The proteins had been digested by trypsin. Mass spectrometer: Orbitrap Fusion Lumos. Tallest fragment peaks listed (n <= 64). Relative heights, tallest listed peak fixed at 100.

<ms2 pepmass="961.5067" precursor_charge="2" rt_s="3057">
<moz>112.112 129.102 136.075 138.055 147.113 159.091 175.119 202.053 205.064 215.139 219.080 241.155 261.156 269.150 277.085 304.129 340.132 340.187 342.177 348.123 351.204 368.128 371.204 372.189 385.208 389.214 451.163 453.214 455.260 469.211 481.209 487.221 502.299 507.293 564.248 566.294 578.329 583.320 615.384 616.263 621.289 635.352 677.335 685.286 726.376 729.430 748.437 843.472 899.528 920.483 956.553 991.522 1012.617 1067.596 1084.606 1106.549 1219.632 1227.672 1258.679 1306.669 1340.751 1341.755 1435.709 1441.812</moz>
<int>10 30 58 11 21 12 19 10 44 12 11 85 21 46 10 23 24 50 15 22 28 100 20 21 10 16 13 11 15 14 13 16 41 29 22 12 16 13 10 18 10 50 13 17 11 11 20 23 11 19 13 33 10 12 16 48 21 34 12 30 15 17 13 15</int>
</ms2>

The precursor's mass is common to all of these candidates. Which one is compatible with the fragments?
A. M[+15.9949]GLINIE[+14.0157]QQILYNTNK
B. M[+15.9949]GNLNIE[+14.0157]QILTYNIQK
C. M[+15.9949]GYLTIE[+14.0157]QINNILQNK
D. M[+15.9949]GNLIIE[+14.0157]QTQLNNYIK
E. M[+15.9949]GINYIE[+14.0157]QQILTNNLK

C, peptide M[+15.9949]GYLTIE[+14.0157]QINNILQNK.

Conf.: 90%
Ion assignments: {"y1-H2O": 129.102, "imm Y": 136.075, "y1": 147.113, "b2": 205.064, "y2": 261.156, "b3-CH4SO": 304.129, "a3": 340.132, "int(INN)": 342.177, "b3": 368.128, "y3-H2O": 371.204, "y3-NH3": 372.189, "int(IE[+14.0157]Q)": 385.208, "y3": 389.214, "a4": 453.214, "int(INNI)": 455.260, "b4": 481.209, "y4": 502.299, "b5-H2O": 564.248, "y5": 615.384, "b6-H2O": 677.335, "y6": 729.430, "y7": 843.472, "y8": 956.553, "y9-NH3": 1067.596, "y9": 1084.606, "y10": 1227.672, "y11": 1340.751, "y11+i": 1341.755, "y12": 1441.812}